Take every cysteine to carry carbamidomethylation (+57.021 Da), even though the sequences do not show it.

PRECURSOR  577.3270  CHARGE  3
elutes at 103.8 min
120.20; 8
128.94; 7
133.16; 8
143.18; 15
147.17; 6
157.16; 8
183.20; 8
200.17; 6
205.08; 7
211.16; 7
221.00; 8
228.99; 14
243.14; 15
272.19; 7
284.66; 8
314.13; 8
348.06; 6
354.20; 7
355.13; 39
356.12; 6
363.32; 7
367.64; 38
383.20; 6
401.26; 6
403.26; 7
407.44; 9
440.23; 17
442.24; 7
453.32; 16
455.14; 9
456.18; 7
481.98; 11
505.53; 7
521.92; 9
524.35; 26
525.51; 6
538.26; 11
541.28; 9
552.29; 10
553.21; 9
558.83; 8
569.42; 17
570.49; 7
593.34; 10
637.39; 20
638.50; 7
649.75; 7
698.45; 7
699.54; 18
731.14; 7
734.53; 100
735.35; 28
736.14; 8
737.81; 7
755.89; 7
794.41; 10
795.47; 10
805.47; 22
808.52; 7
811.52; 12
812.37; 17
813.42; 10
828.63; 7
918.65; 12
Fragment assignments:
- imm(F), 120.20
- a2, 143.18
- y1-H2O, 157.16
- y6^2, 367.64
- b4-NH3, 383.20
- y7^2, 403.26
- b5-NH3, 440.23
- y3, 453.32
- y4, 524.35
- y4+i, 525.51
- b6-H2O, 552.29
- y5, 637.39
- y5+i, 638.50
- y6, 734.53
- y6+i, 735.35
- y7, 805.47
- y8, 918.65
Putative peptide: GLQTGIIEIAPLAFMR [0.90]
PTMs: none | Precursor mass error: -0.3 ppm | Intensity explained: 44% | Backbone bonds with an ion: 6 of 15 | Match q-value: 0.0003 | Measured neutral mass: 1728.959 Da | Stretches of unproven order: G1-E8, F14-R16

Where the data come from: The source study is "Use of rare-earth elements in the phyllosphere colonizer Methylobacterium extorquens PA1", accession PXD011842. The sample was sourced from Methylorubrum extorquens PA1. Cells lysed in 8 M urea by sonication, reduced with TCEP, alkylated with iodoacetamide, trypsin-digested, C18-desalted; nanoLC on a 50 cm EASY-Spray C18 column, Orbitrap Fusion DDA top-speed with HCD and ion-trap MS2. Digested with trypsin. These are HCD spectra acquired on Orbitrap Fusion. Expect fragment mass errors of up to 0.5 m/z.